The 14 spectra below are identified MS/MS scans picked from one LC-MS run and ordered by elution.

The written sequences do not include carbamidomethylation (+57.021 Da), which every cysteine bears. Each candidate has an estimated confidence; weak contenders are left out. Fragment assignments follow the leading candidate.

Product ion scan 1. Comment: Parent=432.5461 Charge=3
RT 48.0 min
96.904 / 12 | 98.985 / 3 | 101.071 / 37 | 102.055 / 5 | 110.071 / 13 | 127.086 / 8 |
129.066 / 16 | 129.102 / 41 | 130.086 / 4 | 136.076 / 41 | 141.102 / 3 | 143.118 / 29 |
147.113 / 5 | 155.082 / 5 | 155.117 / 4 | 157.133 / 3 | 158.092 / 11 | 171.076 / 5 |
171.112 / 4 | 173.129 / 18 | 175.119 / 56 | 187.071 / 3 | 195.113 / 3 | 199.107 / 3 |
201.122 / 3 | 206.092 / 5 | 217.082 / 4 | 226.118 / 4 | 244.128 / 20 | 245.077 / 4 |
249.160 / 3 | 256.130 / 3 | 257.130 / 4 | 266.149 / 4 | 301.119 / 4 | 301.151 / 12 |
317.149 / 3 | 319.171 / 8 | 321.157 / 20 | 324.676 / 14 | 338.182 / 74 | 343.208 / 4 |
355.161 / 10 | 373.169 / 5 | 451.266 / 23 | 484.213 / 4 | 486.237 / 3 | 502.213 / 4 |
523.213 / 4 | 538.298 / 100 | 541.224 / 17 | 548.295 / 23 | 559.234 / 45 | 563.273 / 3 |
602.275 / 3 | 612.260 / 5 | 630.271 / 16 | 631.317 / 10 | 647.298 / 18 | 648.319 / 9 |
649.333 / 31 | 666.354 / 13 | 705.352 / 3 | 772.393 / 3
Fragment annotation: 175.12 = y1, 338.18 = y2, 451.27 = y3, 538.30 = y4, 666.35 = y5, 244.13 = b2, 373.17 = b3, 502.21 = b4, 559.23 = b5, 630.27 = b6, 158.09 = y1-NH3, 321.16 = y2-NH3, 649.33 = y5-NH3, 324.68 = y5-H2O++, 226.12 = b2-H2O, 355.16 = b3-H2O, 541.22 = b5-H2O, 612.26 = b6-H2O, 602.28 = a6, 129.07 = internal-GA, 173.13 = internal-SL-CO, 187.07 = internal-EG, 201.12 = internal-SL, 217.08 = internal-DE-CO, 245.08 = internal-DE, 101.07 = immonium Q, 102.06 = immonium E, 136.08 = immonium Y
Peptide: KDEEGAQSLYR 0.99

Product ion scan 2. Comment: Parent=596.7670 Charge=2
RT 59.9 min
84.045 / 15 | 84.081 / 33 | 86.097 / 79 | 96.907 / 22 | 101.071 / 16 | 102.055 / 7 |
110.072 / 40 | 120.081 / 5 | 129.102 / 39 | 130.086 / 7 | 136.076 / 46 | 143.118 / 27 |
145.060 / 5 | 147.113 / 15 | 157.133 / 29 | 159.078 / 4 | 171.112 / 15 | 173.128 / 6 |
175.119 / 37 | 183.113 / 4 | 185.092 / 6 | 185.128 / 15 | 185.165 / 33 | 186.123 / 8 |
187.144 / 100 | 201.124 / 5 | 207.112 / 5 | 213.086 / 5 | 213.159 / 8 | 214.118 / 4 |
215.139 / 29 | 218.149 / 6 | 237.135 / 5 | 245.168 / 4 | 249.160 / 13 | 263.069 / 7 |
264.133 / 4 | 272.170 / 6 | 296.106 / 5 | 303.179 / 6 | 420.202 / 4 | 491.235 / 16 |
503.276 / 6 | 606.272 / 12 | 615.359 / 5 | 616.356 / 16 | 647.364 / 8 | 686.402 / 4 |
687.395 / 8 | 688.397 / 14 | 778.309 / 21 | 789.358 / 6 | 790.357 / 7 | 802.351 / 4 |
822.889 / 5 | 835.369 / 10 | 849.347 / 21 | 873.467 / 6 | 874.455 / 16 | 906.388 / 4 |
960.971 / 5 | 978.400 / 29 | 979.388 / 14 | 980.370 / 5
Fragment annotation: 175.12 = y1, 420.20 = y3, 491.24 = y4, 606.27 = y5, 778.31 = y7, 849.35 = y8, 978.40 = y9, 215.14 = b2, 187.14 = a2, 84.05 = immonium E-H2O, 86.10 = immonium L/I, 102.06 = immonium E
Peptide: TLEAGDDAMNR 0.99

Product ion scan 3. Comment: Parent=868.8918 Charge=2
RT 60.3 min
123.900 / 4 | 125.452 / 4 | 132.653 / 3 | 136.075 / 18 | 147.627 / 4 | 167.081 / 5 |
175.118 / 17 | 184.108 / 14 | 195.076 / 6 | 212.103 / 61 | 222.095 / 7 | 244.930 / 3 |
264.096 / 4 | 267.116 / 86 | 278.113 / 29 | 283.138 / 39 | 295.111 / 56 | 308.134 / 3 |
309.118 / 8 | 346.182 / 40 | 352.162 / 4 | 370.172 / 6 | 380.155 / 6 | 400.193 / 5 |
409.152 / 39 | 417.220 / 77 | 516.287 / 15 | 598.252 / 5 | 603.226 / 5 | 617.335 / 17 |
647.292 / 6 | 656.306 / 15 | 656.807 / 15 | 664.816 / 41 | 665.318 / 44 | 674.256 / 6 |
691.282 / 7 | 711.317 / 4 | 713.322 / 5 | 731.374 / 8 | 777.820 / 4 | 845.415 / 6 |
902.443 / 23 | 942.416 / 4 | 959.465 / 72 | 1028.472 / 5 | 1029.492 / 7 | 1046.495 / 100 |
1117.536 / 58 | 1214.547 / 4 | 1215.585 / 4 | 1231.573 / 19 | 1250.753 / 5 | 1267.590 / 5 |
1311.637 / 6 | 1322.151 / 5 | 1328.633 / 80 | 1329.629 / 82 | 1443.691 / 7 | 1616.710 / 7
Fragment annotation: 175.12 = y1, 346.18 = y3, 417.22 = y4, 516.29 = y5, 617.34 = y6, 731.37 = y7, 845.42 = y8, 902.44 = y9, 959.47 = y10, 1046.50 = y11, 1117.54 = y12, 1231.57 = y13, 1328.63 = y14, 664.82 = y14++, 295.11 = b2, 409.15 = b3, 691.28 = b6, 400.19 = y4-NH3, 1028.47 = y11-H2O, 1214.55 = y13-NH3, 656.31 = y14-NH3++, 713.32 = y15-NH3++, 603.23 = b5-NH3, 674.26 = b6-NH3, 267.12 = a2, 184.11 = internal-NP-CO, 212.10 = internal-NP, 278.11 = internal-YN, 283.14 = internal-PNA, 370.17 = internal-PNAS, 136.08 = immonium Y, 656.81 = y14-NH3++ M+1, 665.32 = y14++ M+1, 1329.63 = y14 M+1
Peptide: MYNPNASGGNNTVAGNR 0.99

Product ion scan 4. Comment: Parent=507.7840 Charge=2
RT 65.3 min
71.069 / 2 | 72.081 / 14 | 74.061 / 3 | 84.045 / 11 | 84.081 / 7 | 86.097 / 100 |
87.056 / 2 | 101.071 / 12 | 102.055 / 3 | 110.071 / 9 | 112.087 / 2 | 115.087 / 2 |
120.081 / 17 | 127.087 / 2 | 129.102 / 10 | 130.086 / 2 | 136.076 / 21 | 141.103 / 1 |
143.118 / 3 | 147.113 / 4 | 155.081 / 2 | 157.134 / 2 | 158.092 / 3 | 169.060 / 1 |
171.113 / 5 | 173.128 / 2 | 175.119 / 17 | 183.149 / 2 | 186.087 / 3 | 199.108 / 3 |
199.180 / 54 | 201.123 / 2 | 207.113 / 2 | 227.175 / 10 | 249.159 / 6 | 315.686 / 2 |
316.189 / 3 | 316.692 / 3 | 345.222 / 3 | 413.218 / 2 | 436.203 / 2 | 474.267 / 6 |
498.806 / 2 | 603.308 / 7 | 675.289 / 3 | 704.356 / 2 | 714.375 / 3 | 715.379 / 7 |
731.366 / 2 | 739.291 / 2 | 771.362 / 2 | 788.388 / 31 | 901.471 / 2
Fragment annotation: 175.12 = y1, 345.22 = y3, 474.27 = y4, 603.31 = y5, 731.37 = y6, 788.39 = y7, 901.47 = y8, 227.18 = b2, 158.09 = y1-NH3, 771.36 = y7-NH3, 199.18 = a2, 143.12 = internal-IG-CO, 171.11 = internal-IG, 186.09 = internal-GQ, 72.08 = immonium V, 84.05 = immonium E-H2O, 86.10 = immonium L/I, 101.07 = immonium Q, 102.06 = immonium E, 112.09 = immonium R-NH3
Peptide: LIGQEEAVR 0.99

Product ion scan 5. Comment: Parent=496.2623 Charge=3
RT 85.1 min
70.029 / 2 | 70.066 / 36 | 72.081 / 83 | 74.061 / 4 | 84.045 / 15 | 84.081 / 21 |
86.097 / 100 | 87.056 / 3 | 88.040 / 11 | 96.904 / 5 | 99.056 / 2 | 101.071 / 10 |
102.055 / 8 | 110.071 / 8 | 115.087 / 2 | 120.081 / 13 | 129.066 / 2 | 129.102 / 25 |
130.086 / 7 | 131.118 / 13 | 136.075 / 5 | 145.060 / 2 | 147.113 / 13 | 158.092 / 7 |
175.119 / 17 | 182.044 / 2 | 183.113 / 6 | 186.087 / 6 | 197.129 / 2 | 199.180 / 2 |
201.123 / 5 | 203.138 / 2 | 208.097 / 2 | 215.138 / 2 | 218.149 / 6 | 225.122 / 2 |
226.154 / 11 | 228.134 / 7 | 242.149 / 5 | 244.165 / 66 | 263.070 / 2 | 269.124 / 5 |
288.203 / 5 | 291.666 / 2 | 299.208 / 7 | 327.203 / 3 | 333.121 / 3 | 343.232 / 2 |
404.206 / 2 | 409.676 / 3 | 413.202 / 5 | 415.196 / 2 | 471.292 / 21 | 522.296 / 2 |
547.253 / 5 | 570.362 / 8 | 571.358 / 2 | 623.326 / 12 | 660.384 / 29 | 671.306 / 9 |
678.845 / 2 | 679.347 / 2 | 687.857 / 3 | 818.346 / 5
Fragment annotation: 147.11 = y1, 74.06 = y1++, 244.17 = y2, 343.23 = y3, 471.29 = y5, 570.36 = y6, 671.31 = b6, 818.35 = b7, 409.68 = b7++, 129.10 = y1-H2O, 130.09 = y1-NH3, 226.15 = y2-H2O, 88.04 = a1, 145.06 = a2, 228.13 = internal-VGA, 327.20 = internal-VVGA, 70.07 = immonium P, 72.08 = immonium V, 84.05 = immonium Q-NH3, 84.08 = immonium K-NH3, 101.07 = immonium Q
Peptide: DGQRVDM[Oxidation]VVGAVPK 0.99

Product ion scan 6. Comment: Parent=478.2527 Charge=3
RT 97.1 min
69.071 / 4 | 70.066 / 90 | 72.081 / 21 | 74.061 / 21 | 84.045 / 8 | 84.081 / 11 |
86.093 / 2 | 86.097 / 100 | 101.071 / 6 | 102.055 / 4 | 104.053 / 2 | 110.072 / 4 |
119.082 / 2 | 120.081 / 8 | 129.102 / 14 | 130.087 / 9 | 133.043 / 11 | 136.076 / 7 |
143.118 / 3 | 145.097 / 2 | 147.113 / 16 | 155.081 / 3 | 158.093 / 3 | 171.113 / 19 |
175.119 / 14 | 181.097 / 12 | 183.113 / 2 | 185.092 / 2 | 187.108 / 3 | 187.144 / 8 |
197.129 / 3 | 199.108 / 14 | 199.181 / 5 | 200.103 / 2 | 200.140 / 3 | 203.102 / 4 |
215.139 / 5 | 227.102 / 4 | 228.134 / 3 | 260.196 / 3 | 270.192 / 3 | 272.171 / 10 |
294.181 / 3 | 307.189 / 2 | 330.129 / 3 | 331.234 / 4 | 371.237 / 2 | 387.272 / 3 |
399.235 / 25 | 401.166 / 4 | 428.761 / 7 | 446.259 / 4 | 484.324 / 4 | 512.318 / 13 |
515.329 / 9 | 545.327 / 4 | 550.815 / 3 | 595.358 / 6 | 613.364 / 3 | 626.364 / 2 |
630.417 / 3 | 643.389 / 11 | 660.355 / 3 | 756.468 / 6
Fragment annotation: 147.11 = y1, 74.06 = y1++, 260.20 = y2, 331.23 = y3, 446.26 = y4, 545.33 = y5, 660.36 = y6, 270.19 = b2, 399.24 = b3, 512.32 = b4, 613.36 = b5, 307.19 = b5++, 129.10 = y1-H2O, 130.09 = y1-NH3, 595.36 = b5-H2O, 371.24 = a3, 484.32 = a4, 187.14 = internal-IT-CO, 197.13 = internal-IT-H2O, 215.14 = internal-IT, 330.13 = internal-DVD, 401.17 = internal-DVDA, 72.08 = immonium V, 84.05 = immonium E-H2O, 84.08 = immonium K-NH3, 86.10 = immonium L/I, 102.06 = immonium E, 133.04 = immonium C(cam)
Peptide: RIEITCDVDAIK 0.99
Probable co-eluting peptide: PTIQQLVR/2 at m/z 477.79, with 175.12 = y1, 199.11 = b2, 387.27 = y3, 515.33 = y4, 643.39 = y5, 756.47 = y6

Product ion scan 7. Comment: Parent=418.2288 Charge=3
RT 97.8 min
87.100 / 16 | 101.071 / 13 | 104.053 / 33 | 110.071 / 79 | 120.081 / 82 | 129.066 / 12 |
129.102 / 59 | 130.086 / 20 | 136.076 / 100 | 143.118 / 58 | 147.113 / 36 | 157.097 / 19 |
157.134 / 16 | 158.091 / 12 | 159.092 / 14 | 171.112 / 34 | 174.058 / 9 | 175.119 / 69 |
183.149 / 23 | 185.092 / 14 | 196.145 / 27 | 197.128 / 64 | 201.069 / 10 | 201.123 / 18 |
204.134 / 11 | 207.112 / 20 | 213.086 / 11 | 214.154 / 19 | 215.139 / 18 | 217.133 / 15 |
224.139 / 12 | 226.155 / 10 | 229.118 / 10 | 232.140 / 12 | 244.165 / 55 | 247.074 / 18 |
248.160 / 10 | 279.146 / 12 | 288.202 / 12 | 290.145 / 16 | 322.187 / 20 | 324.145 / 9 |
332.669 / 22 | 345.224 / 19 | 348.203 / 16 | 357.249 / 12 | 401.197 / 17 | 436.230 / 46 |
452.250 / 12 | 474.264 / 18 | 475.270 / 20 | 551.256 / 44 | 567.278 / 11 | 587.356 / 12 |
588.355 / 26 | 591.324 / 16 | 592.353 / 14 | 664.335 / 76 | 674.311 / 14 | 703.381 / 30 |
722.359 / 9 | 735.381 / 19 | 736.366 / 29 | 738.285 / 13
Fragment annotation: 147.11 = y1, 204.13 = y2, 452.25 = y4, 567.28 = y5, 664.34 = y6, 332.67 = y6++, 401.20 = y7++, 129.10 = y1-H2O, 130.09 = y1-NH3, 224.14 = b2-H2O, 101.07 = a1, 214.15 = a2, 348.20 = internal-PIH, 110.07 = immonium H, 120.08 = immonium F
Peptide: QLPIHPDFTGK 0.99

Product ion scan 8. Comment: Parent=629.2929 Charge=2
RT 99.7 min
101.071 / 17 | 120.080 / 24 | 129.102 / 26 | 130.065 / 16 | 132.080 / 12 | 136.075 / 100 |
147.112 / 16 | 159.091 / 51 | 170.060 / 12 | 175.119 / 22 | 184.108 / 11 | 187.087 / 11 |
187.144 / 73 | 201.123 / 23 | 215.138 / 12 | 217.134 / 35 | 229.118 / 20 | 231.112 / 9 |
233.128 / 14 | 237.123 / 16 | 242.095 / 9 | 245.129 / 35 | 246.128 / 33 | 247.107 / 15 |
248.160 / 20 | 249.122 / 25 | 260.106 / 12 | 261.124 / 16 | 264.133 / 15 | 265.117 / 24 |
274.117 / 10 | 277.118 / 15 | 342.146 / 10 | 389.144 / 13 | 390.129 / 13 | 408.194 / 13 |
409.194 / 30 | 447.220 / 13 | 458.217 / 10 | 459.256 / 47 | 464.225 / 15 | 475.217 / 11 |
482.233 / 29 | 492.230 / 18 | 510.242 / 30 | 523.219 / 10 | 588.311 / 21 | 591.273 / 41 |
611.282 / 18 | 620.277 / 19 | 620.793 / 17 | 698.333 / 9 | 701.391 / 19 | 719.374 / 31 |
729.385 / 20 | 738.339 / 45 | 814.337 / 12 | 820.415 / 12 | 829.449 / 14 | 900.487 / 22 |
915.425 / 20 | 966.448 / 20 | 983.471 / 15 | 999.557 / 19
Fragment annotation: 147.11 = y1, 447.22 = y5, 591.27 = y7, 738.34 = y8, 966.45 = y10, 129.10 = y1-H2O, 475.22 = y10-NH3++, 274.12 = b2-H2O, 389.14 = b3-H2O, 390.13 = b3-NH3, 101.07 = a1, 264.13 = a2, 120.08 = immonium F, 136.08 = immonium Y
Peptide: QYDIFGSGGGEK 0.90
Probable co-eluting peptide: QMVAQLGENIR/2 at m/z 629.83, with 175.12 = y1, 260.11 = b2, 588.31 = y5, 701.39 = y6, 829.45 = y7, 900.49 = y8, 999.56 = y9

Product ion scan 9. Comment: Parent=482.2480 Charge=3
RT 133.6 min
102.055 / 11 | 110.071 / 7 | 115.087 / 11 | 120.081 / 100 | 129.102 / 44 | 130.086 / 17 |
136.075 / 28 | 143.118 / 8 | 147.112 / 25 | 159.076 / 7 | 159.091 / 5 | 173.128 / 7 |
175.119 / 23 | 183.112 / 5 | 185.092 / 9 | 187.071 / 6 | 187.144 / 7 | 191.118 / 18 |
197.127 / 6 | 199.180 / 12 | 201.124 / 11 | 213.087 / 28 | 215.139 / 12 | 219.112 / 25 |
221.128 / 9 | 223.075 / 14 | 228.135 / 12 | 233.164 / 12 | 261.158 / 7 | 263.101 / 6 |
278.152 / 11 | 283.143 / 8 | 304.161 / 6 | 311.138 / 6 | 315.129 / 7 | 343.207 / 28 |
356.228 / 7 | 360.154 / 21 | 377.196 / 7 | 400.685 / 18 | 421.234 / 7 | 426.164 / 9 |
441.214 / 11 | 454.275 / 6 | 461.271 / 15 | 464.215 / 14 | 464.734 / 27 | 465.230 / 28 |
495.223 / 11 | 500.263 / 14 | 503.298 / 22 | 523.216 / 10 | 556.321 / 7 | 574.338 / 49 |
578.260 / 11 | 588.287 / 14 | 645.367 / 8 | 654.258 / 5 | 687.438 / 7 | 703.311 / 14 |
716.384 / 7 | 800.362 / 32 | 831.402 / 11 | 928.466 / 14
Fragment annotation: 147.11 = y1, 716.38 = y5, 831.40 = y6, 928.47 = y7, 464.73 = y7++, 228.14 = b3, 129.10 = y1-H2O, 130.09 = y1-NH3, 360.15 = internal-PDF, 426.16 = internal-DFY, 523.22 = internal-PDFY, 654.26 = internal-PDFYM, 120.08 = immonium F, 136.08 = immonium Y
Peptide: GGLFAAPDFYMKK 0.90

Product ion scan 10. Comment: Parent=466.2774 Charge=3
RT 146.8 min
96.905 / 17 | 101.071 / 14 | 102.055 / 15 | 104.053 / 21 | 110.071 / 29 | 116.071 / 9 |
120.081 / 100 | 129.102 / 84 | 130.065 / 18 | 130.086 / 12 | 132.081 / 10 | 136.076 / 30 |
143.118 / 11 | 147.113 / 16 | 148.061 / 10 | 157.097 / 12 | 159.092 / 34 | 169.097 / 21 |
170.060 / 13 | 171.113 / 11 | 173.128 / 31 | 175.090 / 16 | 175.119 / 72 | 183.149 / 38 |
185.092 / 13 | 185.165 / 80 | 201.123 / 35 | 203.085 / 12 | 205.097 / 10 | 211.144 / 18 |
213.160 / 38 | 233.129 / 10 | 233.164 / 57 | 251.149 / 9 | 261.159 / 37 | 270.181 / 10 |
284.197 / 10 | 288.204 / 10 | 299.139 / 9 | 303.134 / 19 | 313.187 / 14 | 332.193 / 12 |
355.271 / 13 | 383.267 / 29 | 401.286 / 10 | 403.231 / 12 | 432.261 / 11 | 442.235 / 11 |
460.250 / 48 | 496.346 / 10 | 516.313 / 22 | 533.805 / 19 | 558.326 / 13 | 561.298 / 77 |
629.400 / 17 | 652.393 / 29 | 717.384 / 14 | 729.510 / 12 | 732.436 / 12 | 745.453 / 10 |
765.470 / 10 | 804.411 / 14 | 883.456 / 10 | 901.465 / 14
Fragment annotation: 175.12 = y1, 403.23 = y3, 460.25 = y4, 561.30 = y5, 717.38 = y7, 804.41 = y8, 901.47 = y9, 213.16 = b2, 383.27 = b4, 496.35 = b5, 442.24 = y4-H2O, 883.46 = y9-H2O, 185.17 = a2, 355.27 = a4, 270.18 = internal-VIG, 284.20 = internal-IGI, 102.06 = immonium E
Peptide: IVIGIPSGVTGVER 0.99

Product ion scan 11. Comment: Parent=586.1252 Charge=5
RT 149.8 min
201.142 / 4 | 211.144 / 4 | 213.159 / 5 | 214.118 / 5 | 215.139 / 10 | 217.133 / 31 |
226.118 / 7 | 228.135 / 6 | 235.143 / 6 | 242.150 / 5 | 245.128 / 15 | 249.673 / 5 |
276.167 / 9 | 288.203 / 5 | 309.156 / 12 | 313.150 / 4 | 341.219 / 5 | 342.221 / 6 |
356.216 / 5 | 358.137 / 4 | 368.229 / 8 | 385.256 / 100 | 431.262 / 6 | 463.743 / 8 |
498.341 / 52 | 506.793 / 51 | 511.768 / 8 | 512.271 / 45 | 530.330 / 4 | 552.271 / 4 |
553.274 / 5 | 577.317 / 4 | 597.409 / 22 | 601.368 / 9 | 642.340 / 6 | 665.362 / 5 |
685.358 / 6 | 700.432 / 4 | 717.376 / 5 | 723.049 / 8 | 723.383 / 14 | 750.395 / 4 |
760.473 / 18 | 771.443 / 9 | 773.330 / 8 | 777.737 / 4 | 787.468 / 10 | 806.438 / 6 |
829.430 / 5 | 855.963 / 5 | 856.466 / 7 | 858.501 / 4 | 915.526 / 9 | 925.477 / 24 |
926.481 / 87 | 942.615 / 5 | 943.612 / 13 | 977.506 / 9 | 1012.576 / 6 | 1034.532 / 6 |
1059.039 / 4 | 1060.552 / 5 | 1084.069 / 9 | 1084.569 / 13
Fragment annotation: 288.20 = y2, 385.26 = y3, 498.34 = y4, 249.67 = y4++, 597.41 = y5, 760.47 = y6, 214.12 = b2, 642.34 = b18+++, 1084.07 = b20++, 723.05 = b20+++, 368.23 = y3-NH3, 358.14 = internal-NGGE, 723.38 = b20+++ M+1, 1084.57 = b20++ M+1
Peptide: VNGGEVLSTHIIARPHENLEYVLPIR 0.90

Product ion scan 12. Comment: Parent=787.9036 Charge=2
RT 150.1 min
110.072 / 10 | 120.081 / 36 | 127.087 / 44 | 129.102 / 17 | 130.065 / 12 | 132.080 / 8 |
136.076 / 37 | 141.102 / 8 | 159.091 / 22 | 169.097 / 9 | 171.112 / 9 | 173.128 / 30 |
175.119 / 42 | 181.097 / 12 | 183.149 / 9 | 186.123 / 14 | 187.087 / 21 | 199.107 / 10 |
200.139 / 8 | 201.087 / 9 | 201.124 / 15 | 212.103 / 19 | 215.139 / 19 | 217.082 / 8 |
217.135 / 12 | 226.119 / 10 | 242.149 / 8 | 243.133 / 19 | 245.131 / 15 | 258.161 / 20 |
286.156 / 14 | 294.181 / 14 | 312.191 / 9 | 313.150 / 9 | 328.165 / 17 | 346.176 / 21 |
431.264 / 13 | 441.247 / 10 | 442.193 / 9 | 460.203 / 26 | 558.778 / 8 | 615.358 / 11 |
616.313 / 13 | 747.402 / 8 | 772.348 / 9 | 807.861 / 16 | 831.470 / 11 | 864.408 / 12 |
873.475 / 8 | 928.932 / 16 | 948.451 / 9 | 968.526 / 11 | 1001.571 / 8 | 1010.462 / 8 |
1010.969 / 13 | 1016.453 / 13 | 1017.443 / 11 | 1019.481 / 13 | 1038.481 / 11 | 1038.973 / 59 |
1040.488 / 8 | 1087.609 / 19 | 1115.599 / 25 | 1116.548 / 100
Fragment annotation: 175.12 = y1, 616.31 = y5, 948.45 = y8, 1019.48 = y9, 1116.55 = y10, 558.78 = y10++, 245.13 = b2, 346.18 = b3, 286.16 = y2-H2O, 328.17 = b3-H2O, 441.25 = b4-H2O, 217.14 = a2, 294.18 = internal-PTL-H2O, 312.19 = internal-PTL, 313.15 = internal-PNT, 442.19 = internal-PNTE, 120.08 = immonium F
Peptide: FPTLPAANFPNTER 0.99

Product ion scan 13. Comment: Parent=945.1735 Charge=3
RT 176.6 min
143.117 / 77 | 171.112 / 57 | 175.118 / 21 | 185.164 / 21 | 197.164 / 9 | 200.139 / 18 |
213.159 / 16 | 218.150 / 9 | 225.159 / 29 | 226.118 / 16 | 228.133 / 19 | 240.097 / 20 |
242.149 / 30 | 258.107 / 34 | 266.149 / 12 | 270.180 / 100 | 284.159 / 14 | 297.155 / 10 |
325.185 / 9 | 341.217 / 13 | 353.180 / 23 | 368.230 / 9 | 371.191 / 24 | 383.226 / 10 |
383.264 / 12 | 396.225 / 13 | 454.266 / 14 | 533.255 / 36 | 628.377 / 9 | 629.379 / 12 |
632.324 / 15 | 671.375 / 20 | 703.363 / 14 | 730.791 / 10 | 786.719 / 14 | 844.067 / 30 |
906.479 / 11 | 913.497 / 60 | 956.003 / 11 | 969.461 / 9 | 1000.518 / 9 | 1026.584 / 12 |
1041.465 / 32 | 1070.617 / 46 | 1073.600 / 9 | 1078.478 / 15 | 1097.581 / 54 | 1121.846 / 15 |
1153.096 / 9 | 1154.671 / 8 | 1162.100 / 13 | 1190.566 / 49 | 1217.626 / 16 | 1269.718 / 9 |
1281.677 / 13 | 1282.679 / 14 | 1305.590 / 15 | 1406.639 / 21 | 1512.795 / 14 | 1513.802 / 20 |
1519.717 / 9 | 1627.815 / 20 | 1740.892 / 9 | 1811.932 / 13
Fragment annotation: 218.15 = y2, 533.26 = y5, 632.32 = y6, 703.36 = y7, 913.50 = y9, 1026.58 = y10, 1154.67 = y11, 1512.80 = y14, 1627.82 = y15, 1740.89 = y16, 1811.93 = y17, 906.48 = y17++, 956.00 = y18++, 1097.58 = y21++, 1162.10 = y22++, 1282.68 = y24++, 171.11 = b2, 270.18 = b3, 383.26 = b4, 200.14 = y2-H2O, 1153.10 = y22-H2O++, 1217.63 = y23-NH3++, 143.12 = a2, 185.16 = internal-IV-CO, 213.16 = internal-IV, 228.13 = internal-AVG, 242.15 = internal-LQ, 266.15 = internal-PSV-H2O, 284.16 = internal-PSV, 341.22 = internal-VLQ, 383.23 = internal-PSVV, 454.27 = internal-DKLP, 1513.80 = y14 M+1
Peptide: GIVLQEPSVVAIDQDDKLPLAVGEEAK 0.99
Probable co-eluting peptide: EQLLTDPDEAVEFVER/2 at m/z 945.46, with 175.12 = y1, 258.11 = b2, 371.19 = b3, 1041.47 = b9, 1190.57 = y10, 1305.59 = y11, 1406.64 = y12, 1519.72 = y13

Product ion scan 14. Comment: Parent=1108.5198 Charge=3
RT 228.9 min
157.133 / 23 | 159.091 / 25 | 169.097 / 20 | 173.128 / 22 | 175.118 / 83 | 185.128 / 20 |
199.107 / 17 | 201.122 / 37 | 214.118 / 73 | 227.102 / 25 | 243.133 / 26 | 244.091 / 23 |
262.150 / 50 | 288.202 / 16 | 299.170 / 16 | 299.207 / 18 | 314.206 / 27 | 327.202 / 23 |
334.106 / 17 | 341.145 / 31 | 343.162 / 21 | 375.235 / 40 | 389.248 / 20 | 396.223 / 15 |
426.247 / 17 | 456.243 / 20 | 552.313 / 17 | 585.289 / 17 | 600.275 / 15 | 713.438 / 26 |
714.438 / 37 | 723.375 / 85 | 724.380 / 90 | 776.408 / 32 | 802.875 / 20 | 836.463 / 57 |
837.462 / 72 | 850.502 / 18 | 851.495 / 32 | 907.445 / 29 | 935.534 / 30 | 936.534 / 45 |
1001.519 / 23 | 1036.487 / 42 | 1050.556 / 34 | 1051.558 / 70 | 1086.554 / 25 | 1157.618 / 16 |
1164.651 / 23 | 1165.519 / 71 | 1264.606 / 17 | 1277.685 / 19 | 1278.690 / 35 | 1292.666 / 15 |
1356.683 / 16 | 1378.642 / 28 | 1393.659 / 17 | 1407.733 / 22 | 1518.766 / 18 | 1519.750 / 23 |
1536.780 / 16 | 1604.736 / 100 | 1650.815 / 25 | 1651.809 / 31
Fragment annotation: 175.12 = y1, 262.15 = y2, 375.24 = y3, 776.41 = y6, 907.45 = y7, 1036.49 = y8, 1264.61 = y10, 1378.64 = y11, 1604.74 = y13, 802.88 = y13++, 185.13 = b2, 1157.62 = b11, 157.13 = a2, 314.21 = internal-ILS, 341.15 = internal-PEN, 343.16 = internal-ENV, 159.09 = immonium W
Peptide: ALLM[Oxidation]GTLEAQIWCSEPENVEEMCQILSR 0.90

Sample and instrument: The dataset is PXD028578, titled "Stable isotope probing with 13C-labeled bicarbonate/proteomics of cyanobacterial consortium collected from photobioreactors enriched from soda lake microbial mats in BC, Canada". Conditions of this sample: organism: cyanobacterial consortium (Candidatus Phormidium alkaliphilum with heterotrophic bacteria); material: cell pellet; treatment: 13C-bicarbonate (2% 13C); setting: stirred photobioreactor, 16:8 h light:dark. Digestion enzyme: trypsin. The instrument was Q Exactive, and the fragmentation method was HCD.